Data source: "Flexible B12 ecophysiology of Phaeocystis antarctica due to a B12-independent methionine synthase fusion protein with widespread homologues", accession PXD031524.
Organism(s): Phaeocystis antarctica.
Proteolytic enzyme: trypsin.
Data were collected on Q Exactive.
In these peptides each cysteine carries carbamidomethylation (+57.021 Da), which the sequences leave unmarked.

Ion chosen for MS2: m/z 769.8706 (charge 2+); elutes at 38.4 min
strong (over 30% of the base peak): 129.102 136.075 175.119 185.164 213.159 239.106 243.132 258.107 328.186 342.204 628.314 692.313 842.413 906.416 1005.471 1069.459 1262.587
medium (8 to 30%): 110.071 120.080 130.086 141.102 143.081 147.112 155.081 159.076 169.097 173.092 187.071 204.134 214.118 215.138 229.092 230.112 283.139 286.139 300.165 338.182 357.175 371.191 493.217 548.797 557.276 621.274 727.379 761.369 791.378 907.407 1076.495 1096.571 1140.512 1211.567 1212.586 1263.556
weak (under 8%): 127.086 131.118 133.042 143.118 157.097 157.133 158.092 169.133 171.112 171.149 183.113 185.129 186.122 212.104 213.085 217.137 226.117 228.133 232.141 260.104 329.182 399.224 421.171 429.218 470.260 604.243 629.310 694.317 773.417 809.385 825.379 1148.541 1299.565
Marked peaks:
y1 +R: 175.119
y2 +G: 232.141
y5 +GGM[+15.9949]: 493.217
y6 +Q: 621.274
y7 +A: 692.313
y8 +V: 791.378
y9 +D: 906.416
y10 +Y: 1069.459
y11 +A: 1140.512
b2 +LV: 213.159
b3 +D: 328.186
b4 +A: 399.224
b5 +A: 470.260
y1-NH3: 158.092
y5-CH4SO: 429.218
y6-CH4SO: 557.276
y6-NH3: 604.243
y7-CH4SO: 628.314
y8-CH4SO: 727.379
y9-CH4SO: 842.413
y10-CH4SO: 1005.471
a2: 185.164
int. DAA: 258.107
int. VDA: 286.139
int. VDAA: 357.175
int. DAAY: 421.171
imm. Y: 136.075
Interpretation: LVDAAYDVAQGGM[+15.9949]GR 0.90
Modifications: oxidation on M13
Calculated mass: 1537.7195 Da
Precursor mass error: +4.6 ppm
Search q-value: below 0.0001
Source protein: NAD(P)-binding domain-containing protein (PANT1444_LOCUS4143, A0A7S0E5F8)
Measured neutral mass: 1537.727 Da